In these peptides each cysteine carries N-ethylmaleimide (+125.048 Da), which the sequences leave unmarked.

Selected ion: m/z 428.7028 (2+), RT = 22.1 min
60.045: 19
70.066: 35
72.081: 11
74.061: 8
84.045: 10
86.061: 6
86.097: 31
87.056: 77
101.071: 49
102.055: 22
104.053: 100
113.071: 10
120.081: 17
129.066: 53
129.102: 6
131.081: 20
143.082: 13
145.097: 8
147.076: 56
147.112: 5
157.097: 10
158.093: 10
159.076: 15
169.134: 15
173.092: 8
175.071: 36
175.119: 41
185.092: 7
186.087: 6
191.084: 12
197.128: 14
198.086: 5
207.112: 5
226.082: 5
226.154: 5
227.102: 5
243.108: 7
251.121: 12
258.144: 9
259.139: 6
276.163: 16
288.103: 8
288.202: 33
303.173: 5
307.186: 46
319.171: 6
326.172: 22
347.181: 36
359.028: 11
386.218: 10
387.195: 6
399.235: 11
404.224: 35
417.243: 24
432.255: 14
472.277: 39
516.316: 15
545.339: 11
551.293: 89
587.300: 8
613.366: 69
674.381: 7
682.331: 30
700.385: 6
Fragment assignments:
60.045: a1+
74.061: immonium T
84.045: immonium Q-NH3
101.071: immonium Q
104.053: immonium M
120.081: immonium F
147.076: a2+
158.093: y1-NH3+
175.071: b2+
175.119: y1+
259.139: y2-NH3+
276.163: y2+
288.103: b3-H2O+
386.218: y3-H2O+
387.195: y3-NH3+
404.224: y3+
551.293: y4+
682.331: y5+
Likeliest peptide: SSMFQTR
Match confidence: very high, 99%
Next best: none
Modifications: none; Elemental formula: C35H57N11O12S; Share of listed intensity explained: 41%; Cleavages seen: 5 of 6; Measured neutral mass: 855.391 Da; Order taken from the database: none

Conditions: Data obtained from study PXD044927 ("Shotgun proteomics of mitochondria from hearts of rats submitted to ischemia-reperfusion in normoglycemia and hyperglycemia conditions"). Organism: Rattus norvegicus. Study of how hyperglycemia affects heart sensitivity to ischemia-reperfusion. Isolated rat hearts were perfused ex vivo with normoglycemic or hyperglycemic Krebs-Henseleit buffer and submitted to ischemia-reperfusion, and cardiac mitochondria were analysed by label-free shotgun proteomics. Mitochondria isolated from perfused hearts; proteins briefly run into SDS-PAGE, single band excised, trypsin digested; label-free LC-MS/MS on Q Exactive HF. Experimental condition: material: cardiac mitochondria; treatment: ex vivo ischemia-reperfusion; medium: hyperglycemic Krebs-Henseleit buffer. Proteolysis: trypsin. The instrument in this experiment was Q Exactive HF.